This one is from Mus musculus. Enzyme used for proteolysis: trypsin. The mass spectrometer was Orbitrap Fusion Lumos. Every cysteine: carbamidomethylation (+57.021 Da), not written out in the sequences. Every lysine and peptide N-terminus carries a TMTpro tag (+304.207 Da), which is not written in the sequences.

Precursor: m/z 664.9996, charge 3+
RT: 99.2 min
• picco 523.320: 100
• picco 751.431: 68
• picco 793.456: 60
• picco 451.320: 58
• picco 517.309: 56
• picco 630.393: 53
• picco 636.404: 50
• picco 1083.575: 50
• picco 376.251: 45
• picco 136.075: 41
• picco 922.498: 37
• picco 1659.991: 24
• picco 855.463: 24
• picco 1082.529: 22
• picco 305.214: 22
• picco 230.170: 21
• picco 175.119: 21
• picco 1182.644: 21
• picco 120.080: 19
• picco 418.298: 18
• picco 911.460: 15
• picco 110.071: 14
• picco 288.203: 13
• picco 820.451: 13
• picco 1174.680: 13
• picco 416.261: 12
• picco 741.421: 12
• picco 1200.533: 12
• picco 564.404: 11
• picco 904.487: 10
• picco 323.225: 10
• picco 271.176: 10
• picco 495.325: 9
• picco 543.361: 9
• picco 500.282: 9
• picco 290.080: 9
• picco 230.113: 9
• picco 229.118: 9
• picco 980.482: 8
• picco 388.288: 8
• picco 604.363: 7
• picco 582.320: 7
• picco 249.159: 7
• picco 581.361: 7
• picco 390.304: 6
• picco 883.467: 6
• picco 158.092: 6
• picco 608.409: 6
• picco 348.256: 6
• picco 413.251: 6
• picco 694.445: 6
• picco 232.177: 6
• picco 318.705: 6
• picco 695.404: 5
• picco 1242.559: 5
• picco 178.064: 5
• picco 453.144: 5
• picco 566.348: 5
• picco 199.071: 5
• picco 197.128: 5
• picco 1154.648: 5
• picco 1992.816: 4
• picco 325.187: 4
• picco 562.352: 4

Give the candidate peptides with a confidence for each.
- AFLDCCEYITQLR (firm)

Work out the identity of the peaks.
175.12 is y1, 288.20 is y2, 416.26 is y3, 517.31 is y4, 630.39 is y5, 793.46 is y6, 922.50 is y7, 1082.53 is y8, 1242.56 is y9, 376.25 is b1, 523.32 is b2, 636.40 is b3, 751.43 is b4, 911.46 is b5, 1200.53 is b7, 158.09 is y1-NH3, 271.18 is y2-NH3, 500.28 is y4-NH3, 904.49 is y7-H2O, 348.26 is a1, 495.33 is a2, 608.41 is a3, 883.47 is a5, 229.12 is int LD, 230.11 is int TQ, 290.08 is int CE, 453.14 is int CEY, 120.08 is F immonium, 136.08 is Y immonium, 305.21 is tag ion

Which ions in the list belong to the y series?
y1, y2, y3, y4, y5, y6, y7, y8 and y9.

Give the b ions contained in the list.
b1, b2, b3, b4, b5 and b7.

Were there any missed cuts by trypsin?
No site was missed.

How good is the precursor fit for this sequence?
The calculated m/z comes out at 664.9996, for an error of 0.0 ppm.